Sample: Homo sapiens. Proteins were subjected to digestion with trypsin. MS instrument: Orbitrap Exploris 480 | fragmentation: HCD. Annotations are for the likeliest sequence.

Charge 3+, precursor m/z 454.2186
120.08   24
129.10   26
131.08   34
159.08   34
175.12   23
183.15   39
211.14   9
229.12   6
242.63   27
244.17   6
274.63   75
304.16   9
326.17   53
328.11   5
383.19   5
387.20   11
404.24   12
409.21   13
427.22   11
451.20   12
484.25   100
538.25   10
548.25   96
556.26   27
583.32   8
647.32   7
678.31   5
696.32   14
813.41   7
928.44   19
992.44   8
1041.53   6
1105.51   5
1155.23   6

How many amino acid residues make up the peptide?
The peptide has 12 residues.

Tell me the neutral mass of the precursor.
The neutral mass is 1359.634 Da, from (m/z − 1.00728) × 3.

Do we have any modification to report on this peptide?
Yes, it is modified: oxidation on M10.

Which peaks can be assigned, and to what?
m/z 175.12: y1
m/z 304.16: y2
m/z 451.20: y3
m/z 548.25: y4
m/z 274.63: y4(2+)
m/z 647.32: y5
m/z 992.44: y8
m/z 1105.51: y9
m/z 159.08: b2
m/z 387.20: y3-CH4SO
m/z 484.25: y4-CH4SO
m/z 242.63: y4-CH4SO(2+)
m/z 583.32: y5-CH4SO
m/z 813.41: y7-CH4SO
m/z 928.44: y8-CH4SO
m/z 696.32: b7-H2O
m/z 131.08: a2
m/z 183.15: internal-PL-CO
m/z 211.14: internal-PL
m/z 229.12: internal-LD
m/z 326.17: internal-PLD
m/z 427.22: internal-TPLD
m/z 556.26: internal-PLDTE

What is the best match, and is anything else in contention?
GTPLDTEVPM(+15.99)ER (secure, 99%)

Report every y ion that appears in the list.
y1, y2, y3, y4, y5, y8 and y9.

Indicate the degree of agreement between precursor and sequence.
The m/z should be 454.2186 in theory, so the error is 0.0 ppm.

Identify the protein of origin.
Pyruvate carboxylase, mitochondrial (PC, P11498), residues 819 to 830.